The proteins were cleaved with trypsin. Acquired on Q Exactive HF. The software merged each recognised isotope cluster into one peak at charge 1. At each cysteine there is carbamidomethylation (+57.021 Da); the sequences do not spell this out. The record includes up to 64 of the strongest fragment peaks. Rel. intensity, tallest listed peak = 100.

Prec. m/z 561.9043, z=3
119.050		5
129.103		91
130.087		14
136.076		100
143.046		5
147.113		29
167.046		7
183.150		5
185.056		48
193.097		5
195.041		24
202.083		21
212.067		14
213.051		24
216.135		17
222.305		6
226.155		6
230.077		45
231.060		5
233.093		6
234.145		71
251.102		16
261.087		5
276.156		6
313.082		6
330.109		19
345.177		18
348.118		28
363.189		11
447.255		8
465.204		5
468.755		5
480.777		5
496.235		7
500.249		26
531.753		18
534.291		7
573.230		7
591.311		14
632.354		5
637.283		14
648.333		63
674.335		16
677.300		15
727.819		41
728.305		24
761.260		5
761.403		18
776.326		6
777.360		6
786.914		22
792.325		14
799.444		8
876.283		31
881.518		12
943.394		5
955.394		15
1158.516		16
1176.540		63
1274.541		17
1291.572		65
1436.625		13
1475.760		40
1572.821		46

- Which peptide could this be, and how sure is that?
  DNYDNAYRGDHESK 99%

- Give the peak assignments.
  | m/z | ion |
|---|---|
| 129.10 | y1-H2O |
| 130.09 | y1-NH3 |
| 136.08 | Y immonium |
| 147.11 | y1 |
| 202.08 | a2 |
| 212.07 | b2-H2O |
| 213.05 | b2-NH3 |
| 216.14 | y2-H2O |
| 230.08 | b2 |
| 234.15 | y2 |
| 345.18 | y3-H2O |
| 363.19 | y3 |
| 496.24 | y8++ |
| 500.25 | y4 |
| 531.75 | y9++ |
| 637.28 | y11-H2O++ |
| 727.82 | y12++ |
| 776.33 | y13-NH3++ |
| 1176.54 | y10 |
| 1274.54 | y11-NH3 |
| 1291.57 | y11 |
| 1436.63 | y12-H2O |